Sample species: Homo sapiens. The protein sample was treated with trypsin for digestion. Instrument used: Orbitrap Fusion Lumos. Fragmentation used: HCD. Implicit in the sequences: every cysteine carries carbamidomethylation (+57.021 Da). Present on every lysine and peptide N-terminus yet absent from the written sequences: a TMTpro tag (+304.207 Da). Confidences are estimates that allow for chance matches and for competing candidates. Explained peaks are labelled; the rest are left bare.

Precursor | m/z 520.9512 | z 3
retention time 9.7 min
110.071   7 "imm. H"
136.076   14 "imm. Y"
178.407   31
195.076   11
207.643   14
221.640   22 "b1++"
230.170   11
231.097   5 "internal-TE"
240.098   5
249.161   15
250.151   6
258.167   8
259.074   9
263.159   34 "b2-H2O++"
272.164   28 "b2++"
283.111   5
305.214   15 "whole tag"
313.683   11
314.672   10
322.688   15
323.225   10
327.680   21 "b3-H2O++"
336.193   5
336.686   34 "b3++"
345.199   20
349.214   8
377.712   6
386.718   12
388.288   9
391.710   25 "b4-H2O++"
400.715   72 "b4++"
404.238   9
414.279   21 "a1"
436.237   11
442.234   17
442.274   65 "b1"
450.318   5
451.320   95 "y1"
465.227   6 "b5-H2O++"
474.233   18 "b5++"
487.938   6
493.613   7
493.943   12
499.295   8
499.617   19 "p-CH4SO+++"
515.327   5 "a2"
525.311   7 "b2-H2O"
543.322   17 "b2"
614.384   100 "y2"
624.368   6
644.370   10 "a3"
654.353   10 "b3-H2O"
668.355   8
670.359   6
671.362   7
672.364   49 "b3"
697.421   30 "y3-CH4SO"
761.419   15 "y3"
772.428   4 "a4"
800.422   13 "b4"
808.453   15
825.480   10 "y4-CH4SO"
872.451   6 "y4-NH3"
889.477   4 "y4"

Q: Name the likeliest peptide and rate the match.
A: HTEQM(ox)YK
Est. probability: 0.98